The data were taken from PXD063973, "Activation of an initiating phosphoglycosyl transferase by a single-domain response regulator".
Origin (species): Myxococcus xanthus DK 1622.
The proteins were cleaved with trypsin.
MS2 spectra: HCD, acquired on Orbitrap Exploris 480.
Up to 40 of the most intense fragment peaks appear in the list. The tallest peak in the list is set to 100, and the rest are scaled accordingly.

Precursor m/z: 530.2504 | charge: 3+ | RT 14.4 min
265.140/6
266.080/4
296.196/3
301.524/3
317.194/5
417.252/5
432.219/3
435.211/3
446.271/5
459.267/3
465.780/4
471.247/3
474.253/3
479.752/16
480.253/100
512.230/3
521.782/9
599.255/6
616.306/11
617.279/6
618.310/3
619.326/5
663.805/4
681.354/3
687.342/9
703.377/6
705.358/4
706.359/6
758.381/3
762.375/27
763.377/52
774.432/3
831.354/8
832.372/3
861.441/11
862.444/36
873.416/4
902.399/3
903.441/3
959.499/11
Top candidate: HGTFSSVDAASPDAAR
Estimated confidence: near certain
Close rivals: n/a
Theoretical neutral mass: 1587.7277 Da
Precursor error: +1.0 ppm
Share of listed intensity explained: 15%
Bond coverage: 7 of 15
Species: Myxococcus xanthus
Stretches of unproven order: H1-V7, A14-R16
Marked peaks: 265.140 (y5++); 317.194 (y3+); 432.219 (y4+); 512.230 (b5-H2O+); 599.255 (b6-H2O+); 616.306 (y6+); 687.342 (y7+); 758.381 (y8+); 831.354 (b8+); 873.416 (y9+); 902.399 (b9+)
Probable second peptide in the scan: VPVGSGDLASR, 2+, precursor 529.28. Ions: 296.196 (b3+); 446.271 (y4+); 705.358 (y7+); 762.375 (y8+); 861.441 (y9+)